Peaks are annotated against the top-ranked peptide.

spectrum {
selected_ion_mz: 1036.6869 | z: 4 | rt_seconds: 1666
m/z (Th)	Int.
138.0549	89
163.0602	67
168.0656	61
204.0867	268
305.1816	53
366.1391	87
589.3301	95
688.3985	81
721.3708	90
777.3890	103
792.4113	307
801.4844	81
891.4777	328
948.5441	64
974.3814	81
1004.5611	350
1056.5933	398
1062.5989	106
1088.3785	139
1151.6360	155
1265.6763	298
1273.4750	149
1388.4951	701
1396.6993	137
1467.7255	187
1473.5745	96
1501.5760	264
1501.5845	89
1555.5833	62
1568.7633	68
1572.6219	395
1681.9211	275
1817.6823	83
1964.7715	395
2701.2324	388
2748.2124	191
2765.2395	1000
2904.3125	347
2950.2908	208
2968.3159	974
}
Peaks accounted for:
305.18: y3 +TGK
589.33: y6 +ANV
688.40: y7 +V
801.48: y8 +L
948.54: y9 +F
1062.60: y10 +N
1273.48: b10
1388.50: b11 +D
1501.58: b12 +I
1572.62: b13 +A
1817.68: b15 +MN
1964.77: b16 +F
1555.58: b13-NH3
974.38: b16-NH3^2+
138.05: HexNAc fragment
168.07: HexNAc-2H2O
204.09: HexNAc
366.14: HexHexNAc
2765.24: Y0
2968.32: Y1
Peptide call: NWVDAHM(ox)NC(cam)EDIAMNFLVAN(HexNAc2Hex6)VTGK (probable, 90%)
Chemical formula: C170H267N35O78S3 | Error: +0.5 ppm | Share of listed intensity explained: 53% | From protein: Exostosin-2 (EXT2, Q93063) | Protein positions: 618-641 | Precursor neutral mass: 4142.718 Da

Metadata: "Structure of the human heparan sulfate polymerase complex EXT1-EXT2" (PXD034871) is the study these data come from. The sample was taken from Homo sapiens. Sample details: strain: FreeStyle 293-F; material: purified recombinant protein complex (EXT1-EXT2); genotype: co-expression of N-terminally truncated EXT1 and EXT2 (His-tagged, secreted); extract: in-gel trypsin digest. Proteins were digested with trypsin. The instrument in this experiment was Q Exactive.